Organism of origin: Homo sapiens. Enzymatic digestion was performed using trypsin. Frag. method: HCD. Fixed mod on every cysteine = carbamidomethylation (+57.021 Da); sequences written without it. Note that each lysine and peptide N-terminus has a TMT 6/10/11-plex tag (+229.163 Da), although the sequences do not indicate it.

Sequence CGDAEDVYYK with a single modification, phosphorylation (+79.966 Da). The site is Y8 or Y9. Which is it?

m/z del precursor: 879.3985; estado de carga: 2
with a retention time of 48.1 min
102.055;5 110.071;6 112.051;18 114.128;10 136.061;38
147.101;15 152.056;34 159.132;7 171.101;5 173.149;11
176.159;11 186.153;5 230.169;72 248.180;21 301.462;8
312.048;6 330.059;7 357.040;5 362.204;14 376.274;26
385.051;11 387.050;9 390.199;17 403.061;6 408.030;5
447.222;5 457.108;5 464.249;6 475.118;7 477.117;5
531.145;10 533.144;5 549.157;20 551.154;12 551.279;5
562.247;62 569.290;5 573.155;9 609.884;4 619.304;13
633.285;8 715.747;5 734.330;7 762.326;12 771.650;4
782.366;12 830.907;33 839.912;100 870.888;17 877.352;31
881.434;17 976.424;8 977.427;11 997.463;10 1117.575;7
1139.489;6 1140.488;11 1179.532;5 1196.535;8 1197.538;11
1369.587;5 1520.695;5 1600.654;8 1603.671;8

A fit to y2 at 619.304 and b8 at 1139.489 is obtained with Y9 and not with Y8. Localized to Y9: CGDAEDVYY[Phospho]K.

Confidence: 99%
Fragment matches: 102.06 = imm E | 230.17 = tag ion | 362.20 = a1 | 376.27 = y1 | 390.20 = b1 | 447.22 = b2 | 562.25 = b3 | 619.30 = y2 | 633.29 = b4 | 734.33 = a5 | 762.33 = b5 | 782.37 = y3 | 870.89 = prec-NH3^2 | 877.35 = b6 | 881.43 = y4 | 976.42 = b7 | 1139.49 = b8 | 1196.54 = y7 | 1197.54 = y7 13C